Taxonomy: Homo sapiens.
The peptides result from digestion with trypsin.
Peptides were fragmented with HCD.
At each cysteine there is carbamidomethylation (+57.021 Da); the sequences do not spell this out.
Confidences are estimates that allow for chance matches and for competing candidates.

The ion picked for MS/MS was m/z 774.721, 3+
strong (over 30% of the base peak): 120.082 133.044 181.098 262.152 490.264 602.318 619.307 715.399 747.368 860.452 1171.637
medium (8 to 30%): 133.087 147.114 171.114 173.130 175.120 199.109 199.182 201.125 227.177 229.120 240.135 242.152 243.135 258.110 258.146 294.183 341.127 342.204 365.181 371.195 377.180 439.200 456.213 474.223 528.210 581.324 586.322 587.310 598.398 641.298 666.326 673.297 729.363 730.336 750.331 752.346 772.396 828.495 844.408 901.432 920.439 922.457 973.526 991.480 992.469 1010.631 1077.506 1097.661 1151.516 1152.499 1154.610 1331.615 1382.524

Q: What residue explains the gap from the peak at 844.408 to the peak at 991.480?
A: Gap of 147.072 observed, consistent with residue mass 147.068 for phenylalanine (F).

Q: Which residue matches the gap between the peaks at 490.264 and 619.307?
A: The interval measures 129.043 and matches glutamine (Q) with deamidation, residue mass 129.043.

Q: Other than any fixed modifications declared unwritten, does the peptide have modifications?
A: Yes (deamidation on Q16).

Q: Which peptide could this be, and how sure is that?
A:
- IGSSELQEFCPTILQQ(deam)LDSR - 0.99

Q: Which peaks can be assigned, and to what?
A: 120.082 is imm F, 133.044 is imm C(cam), 171.114 is b(2), 175.120 is y(1), 181.098 is int(PT-H2O), 199.109 is int(PT), 199.182 is int(IL-CO), 201.125 is int(LD-CO), 227.177 is int(IL), 229.120 is int(LD), 240.135 is b(3)-H2O, 242.152 is int(LQ), 243.135 is int(EL), 258.110 is int(QE), 258.146 is b(3), 262.152 is y(2), 365.181 is y(6)-H2O++, 371.195 is int(ELQ), 377.180 is y(3), 456.213 is b(5)-H2O, 474.223 is b(5), 490.264 is y(4), 586.322 is y(10)++, 587.310 is b(6), 619.307 is y(5), 729.363 is y(6)-H2O, 730.336 is y(6)-NH3, 747.368 is y(6), 844.408 is b(8), 860.452 is y(7), 991.480 is b(9), 1151.516 is b(10), 1154.610 is y(10)-NH3, 1171.637 is y(10)

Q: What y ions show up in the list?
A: y1, y2, y3, y4, y5, y6, y7 and y10.